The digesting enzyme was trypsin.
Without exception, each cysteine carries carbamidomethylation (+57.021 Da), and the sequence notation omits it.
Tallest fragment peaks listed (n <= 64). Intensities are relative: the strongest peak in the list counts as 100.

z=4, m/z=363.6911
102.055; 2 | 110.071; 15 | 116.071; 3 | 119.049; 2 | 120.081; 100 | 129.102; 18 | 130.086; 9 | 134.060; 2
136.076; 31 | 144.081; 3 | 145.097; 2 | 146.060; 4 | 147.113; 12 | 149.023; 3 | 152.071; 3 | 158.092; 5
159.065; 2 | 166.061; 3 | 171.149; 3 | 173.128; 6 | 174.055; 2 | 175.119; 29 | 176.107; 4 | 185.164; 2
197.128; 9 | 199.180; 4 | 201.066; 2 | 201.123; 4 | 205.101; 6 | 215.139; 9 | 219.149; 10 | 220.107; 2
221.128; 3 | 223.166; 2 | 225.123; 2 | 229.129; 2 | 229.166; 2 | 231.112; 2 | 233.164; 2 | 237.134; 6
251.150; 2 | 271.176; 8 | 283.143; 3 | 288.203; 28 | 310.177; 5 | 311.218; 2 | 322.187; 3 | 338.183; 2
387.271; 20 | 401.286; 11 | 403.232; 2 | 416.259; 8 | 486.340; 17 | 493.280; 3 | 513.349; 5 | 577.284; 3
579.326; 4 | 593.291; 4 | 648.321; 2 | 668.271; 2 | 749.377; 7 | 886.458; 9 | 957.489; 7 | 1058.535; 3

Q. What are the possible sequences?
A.
- FVFTAHRPGEYK	99%

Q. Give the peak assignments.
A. Imm-E (102.06); Imm-H (110.07); Imm-F (120.08); y1-H2O (129.10); y1-NH3 (130.09); Imm-Y (136.08); y1 (147.11); a2 (219.15); y2 (310.18); y5 (593.29); y7 (886.46); y8 (957.49); y9 (1058.54)